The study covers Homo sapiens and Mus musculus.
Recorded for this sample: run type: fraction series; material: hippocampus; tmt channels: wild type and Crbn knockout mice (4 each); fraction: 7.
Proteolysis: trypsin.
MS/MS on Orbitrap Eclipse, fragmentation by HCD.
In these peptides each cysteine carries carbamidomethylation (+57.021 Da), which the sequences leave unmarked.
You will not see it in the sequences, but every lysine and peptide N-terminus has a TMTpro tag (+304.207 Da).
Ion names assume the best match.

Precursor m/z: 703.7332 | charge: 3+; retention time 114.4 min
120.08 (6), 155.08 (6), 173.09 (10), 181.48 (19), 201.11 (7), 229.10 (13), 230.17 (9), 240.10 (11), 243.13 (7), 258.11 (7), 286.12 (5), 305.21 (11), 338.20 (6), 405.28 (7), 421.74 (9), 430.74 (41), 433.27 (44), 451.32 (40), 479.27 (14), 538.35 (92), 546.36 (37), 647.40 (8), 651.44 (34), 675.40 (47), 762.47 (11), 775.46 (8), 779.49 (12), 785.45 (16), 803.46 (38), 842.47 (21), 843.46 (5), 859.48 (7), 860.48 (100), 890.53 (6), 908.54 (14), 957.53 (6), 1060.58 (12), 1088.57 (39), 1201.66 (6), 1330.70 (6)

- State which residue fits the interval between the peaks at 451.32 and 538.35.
  The peaks are 87.03 apart, matching serine (S) with residue mass 87.03.

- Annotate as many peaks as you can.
  451.32 y1 +K
538.35 y2 +S
651.44 y3 +L
779.49 y4 +Q
908.54 y5 +E
433.27 b1 +Q
546.36 b2 +L
675.40 b3 +E
803.46 b4 +Q
860.48 b5 +G
957.53 b6 +P
1088.57 b7 +M
1201.66 b8 +I
1330.70 b9 +E
762.47 y4-NH3
890.53 y5-H2O
785.45 b4-H2O
842.47 b5-H2O
843.46 b5-NH3
405.28 a1
647.40 a3
775.46 a4
1060.58 a7
155.08 int(GP)
201.11 int(PM-CO)
229.10 int(PM)
240.10 int(EQ-H2O)
243.13 int(LE)
258.11 int(EQ)
286.12 int(GPM)
305.21 cleaved tag

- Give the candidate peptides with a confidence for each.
  QLEQGPMIEQLSK [99%]

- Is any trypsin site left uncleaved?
  It has none.

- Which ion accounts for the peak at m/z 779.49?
  m/z 779.49 is labelled y4, which refers to the last 4 residues (QLSK), charge 1+.